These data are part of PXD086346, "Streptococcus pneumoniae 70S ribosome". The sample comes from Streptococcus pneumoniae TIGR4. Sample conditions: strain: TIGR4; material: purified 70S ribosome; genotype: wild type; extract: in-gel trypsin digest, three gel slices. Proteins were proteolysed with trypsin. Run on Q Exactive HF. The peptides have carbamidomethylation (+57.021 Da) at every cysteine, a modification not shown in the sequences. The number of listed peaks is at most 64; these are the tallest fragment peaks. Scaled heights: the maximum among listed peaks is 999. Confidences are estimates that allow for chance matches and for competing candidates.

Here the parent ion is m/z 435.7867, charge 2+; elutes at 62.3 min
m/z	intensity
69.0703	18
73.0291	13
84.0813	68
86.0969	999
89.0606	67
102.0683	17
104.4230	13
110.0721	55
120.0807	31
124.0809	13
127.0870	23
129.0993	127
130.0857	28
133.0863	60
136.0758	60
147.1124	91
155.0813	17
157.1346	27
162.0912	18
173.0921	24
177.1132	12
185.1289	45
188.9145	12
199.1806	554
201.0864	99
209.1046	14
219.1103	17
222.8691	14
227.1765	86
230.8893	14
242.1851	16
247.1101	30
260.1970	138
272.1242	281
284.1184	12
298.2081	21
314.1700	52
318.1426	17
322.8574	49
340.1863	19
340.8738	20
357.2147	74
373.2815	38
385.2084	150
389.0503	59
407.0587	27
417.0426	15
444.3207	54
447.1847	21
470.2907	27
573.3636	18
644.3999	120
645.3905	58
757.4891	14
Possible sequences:
1. LIAEALLK (confidence 99%)
PTMs: none | Monoisotopic mass: 869.5586 Da | Precursor mass error: +0.3 ppm | Intensity explained: 74% | Bonds covered: 7 of 7 | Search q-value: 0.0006 | Protein: ATP-dependent zinc metalloprotease FtsH (ftsH, O69076) | Residues: 603-610 | Species: Streptococcus pneumoniae | Precursor neutral mass: 869.559 Da | Residues the ladder does not order: none
Peak assignments:
imm(K-NH3) 84.0813
imm(L/I) 86.0969
y1-NH3 130.0857
y1 147.1124
int(IA-CO) 157.1346
int(AE-CO) 173.0921
int(IA) 185.1289
a2 199.1806
int(AE) 201.0864
b2 227.1765
y2-H2O 242.1851
y2 260.1970
int(AEA) 272.1242
b3 298.2081
int(IAE) 314.1700
y3 373.2815
int(IAEA) 385.2084
y4 444.3207
y5 573.3636
y6 644.3999
y7 757.4891